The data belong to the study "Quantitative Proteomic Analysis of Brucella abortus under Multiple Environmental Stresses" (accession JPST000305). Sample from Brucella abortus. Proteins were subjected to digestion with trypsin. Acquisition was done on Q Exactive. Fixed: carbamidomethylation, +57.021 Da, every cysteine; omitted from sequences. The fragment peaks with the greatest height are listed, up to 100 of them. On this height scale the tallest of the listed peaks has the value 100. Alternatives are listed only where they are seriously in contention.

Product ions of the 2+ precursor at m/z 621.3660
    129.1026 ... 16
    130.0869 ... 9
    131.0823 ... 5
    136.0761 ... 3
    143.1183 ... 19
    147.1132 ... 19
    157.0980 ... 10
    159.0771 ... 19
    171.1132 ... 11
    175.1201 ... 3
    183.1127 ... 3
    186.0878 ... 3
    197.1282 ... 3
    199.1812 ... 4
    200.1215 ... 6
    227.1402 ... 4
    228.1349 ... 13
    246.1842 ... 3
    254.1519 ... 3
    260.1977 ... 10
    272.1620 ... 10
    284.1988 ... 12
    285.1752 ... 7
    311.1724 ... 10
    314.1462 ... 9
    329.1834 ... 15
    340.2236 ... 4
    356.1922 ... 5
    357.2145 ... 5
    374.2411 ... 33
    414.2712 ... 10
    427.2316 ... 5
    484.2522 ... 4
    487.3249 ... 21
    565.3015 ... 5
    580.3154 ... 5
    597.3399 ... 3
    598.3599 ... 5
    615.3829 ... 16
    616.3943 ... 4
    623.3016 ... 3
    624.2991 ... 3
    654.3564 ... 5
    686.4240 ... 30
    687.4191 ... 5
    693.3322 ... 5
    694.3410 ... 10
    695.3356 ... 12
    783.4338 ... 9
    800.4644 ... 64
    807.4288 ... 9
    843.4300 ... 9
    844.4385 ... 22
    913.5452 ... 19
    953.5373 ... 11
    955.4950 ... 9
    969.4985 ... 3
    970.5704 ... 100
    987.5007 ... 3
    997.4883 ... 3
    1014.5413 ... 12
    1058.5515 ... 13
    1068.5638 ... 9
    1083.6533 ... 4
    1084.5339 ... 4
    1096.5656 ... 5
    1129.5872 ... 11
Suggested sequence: TGIGLNAQINLK (prob. 99%)
PTMs: none
Elemental formula: C54H96N16O17
Theoretical neutral mass: 1240.7139 Da
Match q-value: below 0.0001
Taxon: Brucella abortus
Neutral mass: 1240.717 Da
Order not fixed by the main ion series: T1-G2
Ions assigned:
| m/z | ion |
|---|---|
| 129.1026 | y1-H2O |
| 130.0869 | y1-NH3 |
| 131.0823 | a2 |
| 143.1183 | internal GI-CO |
| 147.1132 | y1 |
| 159.0771 | b2 |
| 171.1132 | internal GI |
| 186.0878 | internal NA |
| 228.1349 | internal LN |
| 254.1519 | b3-H2O |
| 260.1977 | y2 |
| 272.1620 | b3 |
| 284.1988 | internal IGL |
| 311.1724 | b4-H2O |
| 314.1462 | internal NAQ |
| 329.1834 | b4 |
| 356.1922 | internal QIN |
| 357.2145 | y3-NH3 |
| 374.2411 | y3 |
| 427.2316 | internal LNAQ |
| 487.3249 | y4 |
| 598.3599 | y5-NH3 |
| 615.3829 | y5 |
| 686.4240 | y6 |
| 783.4338 | y7-NH3 |
| 800.4644 | y7 |
| 913.5452 | y8 |
| 953.5373 | y9-NH3 |
| 970.5704 | y9 |
| 1083.6533 | y10 |